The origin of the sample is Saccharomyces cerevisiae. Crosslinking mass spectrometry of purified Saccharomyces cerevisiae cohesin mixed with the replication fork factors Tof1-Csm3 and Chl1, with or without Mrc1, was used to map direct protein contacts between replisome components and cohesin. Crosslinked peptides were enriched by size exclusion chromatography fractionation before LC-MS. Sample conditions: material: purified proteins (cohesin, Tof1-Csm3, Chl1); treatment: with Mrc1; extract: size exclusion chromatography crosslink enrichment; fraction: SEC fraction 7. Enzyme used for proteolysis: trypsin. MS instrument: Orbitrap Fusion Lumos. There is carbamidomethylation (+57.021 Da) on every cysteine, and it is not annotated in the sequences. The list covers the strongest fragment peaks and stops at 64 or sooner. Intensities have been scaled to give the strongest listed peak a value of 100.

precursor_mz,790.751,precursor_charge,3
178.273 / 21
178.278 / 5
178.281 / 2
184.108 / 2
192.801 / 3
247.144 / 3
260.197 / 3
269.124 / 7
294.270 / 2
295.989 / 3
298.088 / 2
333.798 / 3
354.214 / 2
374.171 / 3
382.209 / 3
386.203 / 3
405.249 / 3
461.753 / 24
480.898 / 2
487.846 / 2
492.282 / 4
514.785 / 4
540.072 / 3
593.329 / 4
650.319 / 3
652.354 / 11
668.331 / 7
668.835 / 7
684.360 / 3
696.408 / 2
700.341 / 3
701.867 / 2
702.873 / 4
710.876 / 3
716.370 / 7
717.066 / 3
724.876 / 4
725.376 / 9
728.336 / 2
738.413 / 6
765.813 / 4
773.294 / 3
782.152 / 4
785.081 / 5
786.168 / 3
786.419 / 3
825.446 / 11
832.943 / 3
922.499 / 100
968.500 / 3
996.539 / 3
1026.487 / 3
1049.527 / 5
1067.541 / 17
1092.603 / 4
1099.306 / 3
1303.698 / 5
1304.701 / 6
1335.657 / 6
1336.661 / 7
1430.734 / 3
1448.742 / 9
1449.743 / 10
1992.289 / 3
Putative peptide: KYLSTPFETPNGLPSSSYLLR
Reliability: near certain
Modifications: none
From protein: Topoisomerase 1-associated factor 1 (TOF1, P53840)
Position in protein: 925-945
Species: Saccharomyces cerevisiae
Precursor neutral mass: 2369.231 Da
Residues whose order the peaks leave open: K1-L3, P6-E8, P10-N11, S16-R21
Fragment matches: {"int. PNG": 269.12, "int. PFE": 374.17, "int. PNGL": 382.21, "b3+": 405.25, "y8++": 461.75, "b4+": 492.28, "b5+": 593.33, "y12++": 652.35, "b12++": 668.33, "b12++ isotope": 668.84, "y13++": 702.87, "b13++": 724.88, "y6+": 738.41, "y7+": 825.45, "y8+": 922.50, "b9-H2O+": 1049.53, "b9+": 1067.54, "y10+": 1092.60, "y12+": 1303.70, "y12+ isotope": 1304.70, "b12+": 1335.66, "b12+ isotope": 1336.66, "b13-H2O+": 1430.73, "b13+": 1448.74, "b13+ isotope": 1449.74}